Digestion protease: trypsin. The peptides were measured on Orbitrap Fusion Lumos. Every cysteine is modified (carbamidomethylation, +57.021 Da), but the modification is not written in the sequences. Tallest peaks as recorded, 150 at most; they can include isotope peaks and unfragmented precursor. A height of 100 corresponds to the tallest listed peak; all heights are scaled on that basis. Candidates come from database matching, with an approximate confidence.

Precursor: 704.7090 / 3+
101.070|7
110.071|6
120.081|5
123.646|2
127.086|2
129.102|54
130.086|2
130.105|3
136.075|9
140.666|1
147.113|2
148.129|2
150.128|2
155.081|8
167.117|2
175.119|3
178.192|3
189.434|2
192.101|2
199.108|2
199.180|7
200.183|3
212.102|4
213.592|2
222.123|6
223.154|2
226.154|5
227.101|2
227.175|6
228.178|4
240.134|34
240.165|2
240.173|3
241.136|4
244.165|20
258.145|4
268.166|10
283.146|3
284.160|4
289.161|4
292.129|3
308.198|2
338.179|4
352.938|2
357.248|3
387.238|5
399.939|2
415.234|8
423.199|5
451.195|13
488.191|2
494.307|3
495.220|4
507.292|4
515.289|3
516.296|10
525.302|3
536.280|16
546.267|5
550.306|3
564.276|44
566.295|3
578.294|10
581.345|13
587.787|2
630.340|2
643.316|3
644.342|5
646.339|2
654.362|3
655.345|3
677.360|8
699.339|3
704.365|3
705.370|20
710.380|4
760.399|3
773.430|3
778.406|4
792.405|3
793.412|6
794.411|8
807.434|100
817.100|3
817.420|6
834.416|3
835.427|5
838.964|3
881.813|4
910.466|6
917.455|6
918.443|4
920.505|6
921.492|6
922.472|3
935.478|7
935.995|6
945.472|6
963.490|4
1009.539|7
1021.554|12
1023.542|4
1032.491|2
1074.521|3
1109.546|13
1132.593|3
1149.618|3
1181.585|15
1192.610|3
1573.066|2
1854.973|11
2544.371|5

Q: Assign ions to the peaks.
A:
imm(Q)	101.070
imm(H)	110.071
imm(F)	120.081
internal PG-CO	127.086
y1-H2O	129.102
y1-NH3	130.086
y1-H2O iso1	130.105
imm(Y)	136.075
y1	147.113
internal PG	155.081
internal PE-CO	199.108
y2-H2O	226.154
internal PE	227.101
b2-H2O	240.134
b2-H2O iso1	241.136
y2	244.165
b2	258.145
internal PGI	268.166
internal YQ	292.129
internal SHL	338.179
y3	357.248
internal PGIF	415.234
internal PESH	451.195
y4	494.307
b5-H2O	507.292
b5	525.302
internal PESHL	564.276
internal PGIFY	578.294
y5	581.345
y11-H2O^2+	630.340
b11-H2O^2+	644.342
b6-H2O	654.362
b6-NH3	655.345
y6	710.380
y13^2+	794.411
y7	807.434
b7-H2O	817.420
b7	835.427
b8-H2O	945.472
b8	963.490
y9	1021.554
b9-NH3	1074.521
y10-NH3	1132.593
y10	1149.618
b10	1192.610
y16	1854.973

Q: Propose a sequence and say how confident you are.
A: EKPGIFYQQTLPESHLPK, confident

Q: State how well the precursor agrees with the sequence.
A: The m/z should be 704.7090 in theory, so the error is 0.0 ppm.

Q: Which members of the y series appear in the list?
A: y1, y2, y3, y4, y5, y6, y7, y9, y10, y13 and y16.

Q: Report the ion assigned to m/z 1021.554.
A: At m/z 1021.554: y9, corresponding to the last 9 residues (TLPESHLPK), charge 1+.

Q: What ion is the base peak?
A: mz=807.434; ion=y7; description=the last 7 residues (PESHLPK), charge 1+